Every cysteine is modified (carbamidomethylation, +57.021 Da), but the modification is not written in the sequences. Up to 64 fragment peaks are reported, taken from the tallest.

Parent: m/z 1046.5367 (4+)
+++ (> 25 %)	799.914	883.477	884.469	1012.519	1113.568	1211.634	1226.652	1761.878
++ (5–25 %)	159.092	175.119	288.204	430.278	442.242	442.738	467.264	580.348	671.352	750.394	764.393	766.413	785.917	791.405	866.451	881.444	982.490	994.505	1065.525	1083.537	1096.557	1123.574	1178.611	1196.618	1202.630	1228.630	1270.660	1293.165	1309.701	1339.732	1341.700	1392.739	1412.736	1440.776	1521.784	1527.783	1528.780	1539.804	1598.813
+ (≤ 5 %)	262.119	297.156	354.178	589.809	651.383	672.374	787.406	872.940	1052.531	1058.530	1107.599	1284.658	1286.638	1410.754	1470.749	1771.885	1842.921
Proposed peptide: FNLTPVAHNLYAWAYPGAAGILADSETLLTQ(deam)PNNQAAIR (35%) / FNLTPVAHNLYAWAYPGAAGILADSETLLTQPN(deam)NQAAIR (25%) / FNLTPVAHNLYAWAYPGAAGILADSETLLTQPNNQ(deam)AAIR (25%) / FNLTPVAHNLYAWAYPGAAGILADSETLLTQPNN(deam)QAAIR (15%)
Organism: Ferrimicrobium acidiphilum | Neutral mass: 4182.118 Da
Marked peaks, assuming the first: 159.09 imm. W, 175.12 y1, 262.12 b2, 288.20 y2, 297.16 internal PGAA, 354.18 internal PGAAG, 430.28 y4, 442.24 y8 2+, 467.26 internal PGAAGI, 671.35 b12 2+, 672.37 b6, 764.39 b13 2+, 791.41 b14-NH3 2+, 799.91 b14 2+, 866.45 y8-NH3, 881.44 b15 2+, 883.48 y8, 994.51 b9, 1012.52 y9, 1107.60 b10, 1113.57 y10, 1202.63 y24-H2O 2+, 1211.63 y24 2+, 1226.65 y11, 1270.66 b11, 1284.66 y25-NH3 2+, 1293.17 y25 2+, 1339.73 y12, 1341.70 b12, 1440.78 y13, 1527.78 b13, 1528.78 b13 M+1, 1598.81 b14, 1761.88 b15, 1771.89 y16, 1842.92 y17

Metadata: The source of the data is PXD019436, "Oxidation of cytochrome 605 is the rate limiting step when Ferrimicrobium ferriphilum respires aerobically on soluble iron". The analysed material came from Ferrimicrobium acidiphilum DSM 19497. Sample conditions: strain: DSM 19497; material: cells. Proteins were proteolysed with trypsin. Measured on Orbitrap Fusion (HCD).